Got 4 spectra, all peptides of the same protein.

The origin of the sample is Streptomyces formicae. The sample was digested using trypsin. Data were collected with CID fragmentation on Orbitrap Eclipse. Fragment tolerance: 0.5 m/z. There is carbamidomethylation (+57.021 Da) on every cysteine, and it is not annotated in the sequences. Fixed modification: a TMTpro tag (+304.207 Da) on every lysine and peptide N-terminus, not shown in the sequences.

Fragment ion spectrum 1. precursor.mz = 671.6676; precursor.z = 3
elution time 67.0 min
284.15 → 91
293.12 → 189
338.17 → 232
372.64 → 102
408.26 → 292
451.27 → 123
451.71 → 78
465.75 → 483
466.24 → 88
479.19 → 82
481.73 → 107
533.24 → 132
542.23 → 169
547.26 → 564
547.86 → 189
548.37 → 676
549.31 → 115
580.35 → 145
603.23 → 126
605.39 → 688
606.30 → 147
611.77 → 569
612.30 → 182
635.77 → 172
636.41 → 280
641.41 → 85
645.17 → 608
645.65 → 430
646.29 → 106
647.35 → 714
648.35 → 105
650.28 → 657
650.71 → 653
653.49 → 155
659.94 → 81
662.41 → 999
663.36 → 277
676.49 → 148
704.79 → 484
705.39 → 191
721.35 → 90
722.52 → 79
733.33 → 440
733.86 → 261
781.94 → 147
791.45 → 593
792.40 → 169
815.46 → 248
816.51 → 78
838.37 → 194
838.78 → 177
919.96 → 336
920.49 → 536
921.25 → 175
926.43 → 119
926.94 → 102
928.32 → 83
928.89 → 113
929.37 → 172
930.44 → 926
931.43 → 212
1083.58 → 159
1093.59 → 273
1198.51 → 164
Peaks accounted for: [(338.17, "y2 +YR"), (451.27, "y3 +L"), (548.37, "y4 +P"), (605.39, "y5 +G"), (662.41, "y6 +G"), (791.45, "y7 +E"), (920.49, "y8 +E"), (1083.58, "y9 +Y"), (542.23, "y9 2+"), (1198.51, "y10 +D"), (647.35, "b3 +IDN"), (815.46, "b5 +PA"), (930.44, "b6 +D"), (1093.59, "b7 +Y"), (547.26, "b7 2+"), (611.77, "b8 2+ +E"), (676.49, "b9 2+ +E"), (704.79, "b10 2+ +G"), (733.33, "b11 2+ +G"), (781.94, "b12 2+ +P"), (838.37, "b13 2+ +L"), (919.96, "b14 2+ +Y"), (451.71, "y8-H2O 2+"), (533.24, "b2 or y9-H2O 2+"), (549.31, "y4 isotope"), (606.30, "y5 isotope"), (648.35, "b3 isotope"), (663.36, "y6 isotope"), (792.40, "y7 isotope"), (816.51, "b5 isotope"), (931.43, "b6 isotope")]
Ranking:
  IDNPADYEEGGPLYR, probability 99%

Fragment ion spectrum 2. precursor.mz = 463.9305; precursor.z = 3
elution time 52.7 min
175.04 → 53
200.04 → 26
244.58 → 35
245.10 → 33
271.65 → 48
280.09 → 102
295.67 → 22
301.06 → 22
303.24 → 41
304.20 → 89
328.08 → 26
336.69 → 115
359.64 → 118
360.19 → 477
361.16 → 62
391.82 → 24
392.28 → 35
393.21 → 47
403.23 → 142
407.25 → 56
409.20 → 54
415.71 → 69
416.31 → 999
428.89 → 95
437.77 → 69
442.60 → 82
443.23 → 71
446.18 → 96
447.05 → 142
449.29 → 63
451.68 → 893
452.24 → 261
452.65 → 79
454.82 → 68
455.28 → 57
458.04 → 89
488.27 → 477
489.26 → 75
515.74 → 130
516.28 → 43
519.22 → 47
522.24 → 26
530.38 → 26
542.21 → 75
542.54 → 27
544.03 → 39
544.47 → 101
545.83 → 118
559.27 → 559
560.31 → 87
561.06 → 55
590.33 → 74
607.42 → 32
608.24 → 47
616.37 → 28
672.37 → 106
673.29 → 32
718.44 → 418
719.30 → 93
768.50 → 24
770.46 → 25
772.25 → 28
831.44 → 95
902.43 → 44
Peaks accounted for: [(175.04, "y1 +R"), (303.24, "y2 +Q"), (360.19, "y3 +G"), (488.27, "y4 +Q"), (559.27, "y5 +A"), (280.09, "y5 2+"), (672.37, "y6 +L"), (336.69, "y6 2+"), (590.33, "b3 +LGD"), (718.44, "b4 +Q"), (831.44, "b5 +L"), (416.31, "b5 2+"), (902.43, "b6 +A"), (451.68, "b6 2+"), (515.74, "b7 2+ +Q"), (544.47, "b8 2+ +G"), (361.16, "y3 isotope"), (489.26, "y4 isotope"), (560.31, "y5 isotope"), (673.29, "y6 isotope"), (719.30, "b4 isotope")]
Ranking:
  LGDQLAQGQR, probability 99%

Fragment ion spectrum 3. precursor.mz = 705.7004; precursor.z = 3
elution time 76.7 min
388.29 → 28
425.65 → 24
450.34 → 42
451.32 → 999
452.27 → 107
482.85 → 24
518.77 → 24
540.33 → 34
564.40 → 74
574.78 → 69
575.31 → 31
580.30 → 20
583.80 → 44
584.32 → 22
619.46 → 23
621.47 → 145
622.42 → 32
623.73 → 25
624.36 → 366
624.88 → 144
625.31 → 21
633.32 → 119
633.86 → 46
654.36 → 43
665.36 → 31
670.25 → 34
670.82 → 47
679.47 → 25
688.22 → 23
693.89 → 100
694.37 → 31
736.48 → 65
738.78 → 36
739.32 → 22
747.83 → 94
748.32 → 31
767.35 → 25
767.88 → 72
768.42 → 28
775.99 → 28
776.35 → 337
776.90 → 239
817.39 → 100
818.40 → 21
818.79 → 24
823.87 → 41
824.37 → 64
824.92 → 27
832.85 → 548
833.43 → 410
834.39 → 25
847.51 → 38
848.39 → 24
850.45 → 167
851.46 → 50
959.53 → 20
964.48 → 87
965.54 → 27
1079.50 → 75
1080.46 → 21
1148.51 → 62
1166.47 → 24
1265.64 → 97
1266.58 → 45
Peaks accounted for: [(451.32, "y1 +K"), (564.40, "y2 +L"), (621.47, "y3 +G"), (736.48, "y4 +D"), (850.45, "y5 +N"), (518.77, "y7 2+ +SV"), (654.36, "b3 +GEY"), (817.39, "b4 +Y"), (964.48, "b5 +F"), (1079.50, "b6 +D"), (540.33, "b6 2+"), (1166.47, "b7 +S"), (583.80, "b7 2+"), (1265.64, "b8 +V"), (633.32, "b8 2+"), (747.83, "b10 2+ +ND"), (776.35, "b11 2+ +G"), (832.85, "b12 2+ +L"), (1148.51, "b7-H2O"), (624.36, "b8-H2O 2+"), (452.27, "y1 isotope"), (622.42, "y3 isotope"), (818.40, "b4 isotope"), (851.46, "y5 isotope"), (965.54, "b5 isotope"), (1080.46, "b6 isotope"), (1266.58, "b8 isotope")]
Ranking:
  GEYYFDSVNDGLK, probability 99%

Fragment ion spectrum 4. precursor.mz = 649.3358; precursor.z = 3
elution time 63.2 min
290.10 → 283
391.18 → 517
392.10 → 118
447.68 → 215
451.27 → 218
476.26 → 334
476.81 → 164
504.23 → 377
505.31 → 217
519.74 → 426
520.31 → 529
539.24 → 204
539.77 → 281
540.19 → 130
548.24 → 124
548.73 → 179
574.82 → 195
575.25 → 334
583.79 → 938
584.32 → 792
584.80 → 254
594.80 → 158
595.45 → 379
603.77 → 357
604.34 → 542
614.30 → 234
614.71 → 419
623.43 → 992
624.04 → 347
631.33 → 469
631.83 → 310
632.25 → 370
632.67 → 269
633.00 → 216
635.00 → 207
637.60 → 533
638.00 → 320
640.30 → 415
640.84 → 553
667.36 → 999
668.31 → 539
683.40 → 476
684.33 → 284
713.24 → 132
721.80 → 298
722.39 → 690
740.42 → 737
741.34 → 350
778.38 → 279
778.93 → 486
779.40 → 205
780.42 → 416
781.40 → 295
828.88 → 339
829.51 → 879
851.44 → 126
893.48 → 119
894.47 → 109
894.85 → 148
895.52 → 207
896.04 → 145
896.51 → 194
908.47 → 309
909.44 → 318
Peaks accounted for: [(290.10, "y2 +DR"), (391.18, "y3 +T"), (504.23, "y4 +L"), (667.36, "y5 +Y"), (780.42, "y6 +I"), (851.44, "y7 +A"), (908.47, "y8 +G"), (603.77, "y12 2+"), (520.31, "b3 +GSA"), (683.40, "b4 +Y"), (740.42, "b5 +G"), (476.26, "b8 2+ +PGG"), (519.74, "b9 2+ +S"), (548.24, "b10 2+ +G"), (583.79, "b11 2+ +A"), (640.30, "b12 2+ +I"), (721.80, "b13 2+ +Y"), (778.38, "b14 2+ +L"), (828.88, "b15 2+ +T"), (539.24, "b10-H2O 2+"), (574.82, "b11-H2O 2+"), (392.10, "y3 isotope"), (668.31, "y5 isotope"), (741.34, "b5 isotope")]
Ranking:
  GSAYGPGGSGAIYLTDR, probability 99%

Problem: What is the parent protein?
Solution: SD-repeat containing protein B domain-containing protein (KY5_0206c, A0A291Q152).

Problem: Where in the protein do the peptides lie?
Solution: GSAYGPGGSGAIYLTDR (241-257), LGDQLAQGQR (465-474), GEYYFDSVNDGLK (649-661), IDNPADYEEGGPLYR (670-684).

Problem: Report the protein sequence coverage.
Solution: The peptides cover 55 of the 953 residues, i.e. 6%.